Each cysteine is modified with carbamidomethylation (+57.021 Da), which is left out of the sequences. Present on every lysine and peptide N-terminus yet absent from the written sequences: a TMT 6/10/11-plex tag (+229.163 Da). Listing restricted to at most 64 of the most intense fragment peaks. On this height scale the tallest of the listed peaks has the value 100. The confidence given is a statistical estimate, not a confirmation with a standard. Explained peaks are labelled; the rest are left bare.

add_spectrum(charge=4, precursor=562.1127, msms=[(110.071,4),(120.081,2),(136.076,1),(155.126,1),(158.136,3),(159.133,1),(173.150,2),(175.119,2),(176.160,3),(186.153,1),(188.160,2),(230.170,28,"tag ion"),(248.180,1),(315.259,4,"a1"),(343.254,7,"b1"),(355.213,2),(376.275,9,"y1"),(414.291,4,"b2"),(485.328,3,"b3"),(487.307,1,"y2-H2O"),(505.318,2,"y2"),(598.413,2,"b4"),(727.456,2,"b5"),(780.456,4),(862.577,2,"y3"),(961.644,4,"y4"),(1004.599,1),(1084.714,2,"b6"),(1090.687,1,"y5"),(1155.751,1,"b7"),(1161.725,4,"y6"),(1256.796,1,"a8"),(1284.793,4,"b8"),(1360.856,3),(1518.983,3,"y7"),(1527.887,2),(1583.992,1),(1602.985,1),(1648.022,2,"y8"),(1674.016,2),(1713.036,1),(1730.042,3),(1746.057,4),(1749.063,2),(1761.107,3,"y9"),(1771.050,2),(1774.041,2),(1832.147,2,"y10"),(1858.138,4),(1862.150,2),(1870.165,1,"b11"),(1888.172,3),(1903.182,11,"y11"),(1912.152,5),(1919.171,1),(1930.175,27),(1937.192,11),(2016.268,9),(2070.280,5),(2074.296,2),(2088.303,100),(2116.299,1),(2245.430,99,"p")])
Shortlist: {"LAALEKAEVKEK": "99%"}
Chemical formula: C91[13C]16H185N19[15N]4O27; Error: -0.5 ppm; Bond coverage: 11 of 11; Protein match: Periplakin (PPL, O60437); Position in protein: 1487-1498; Taxon: Homo sapiens; Precursor neutral mass: 2244.422 Da; Order not fixed by the main ion series: none

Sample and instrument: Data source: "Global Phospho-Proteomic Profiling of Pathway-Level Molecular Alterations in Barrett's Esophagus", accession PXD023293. Organism: Homo sapiens. Biopsies lysed in 8 M urea, homogenized, reduced/alkylated, trypsin digested, TMT-11plex labelled and pooled; offline reverse-phase fractionation (discovery cohort); TiO2 phosphopeptide enrichment; Easy nLC 1200 nanoflow LC on Q Exactive HF-X, HCD; MaxQuant search. The sample: material: esophageal biopsy; multiplexed: Barrett's esophagus, paired adjacent normal and non-Barrett's control biopsies. Enzyme used for proteolysis: trypsin. Spectra were acquired on Q Exactive HF-X. Peaks come from MaxQuant's processed lists, in which most multiply charged fragments are given as 1+.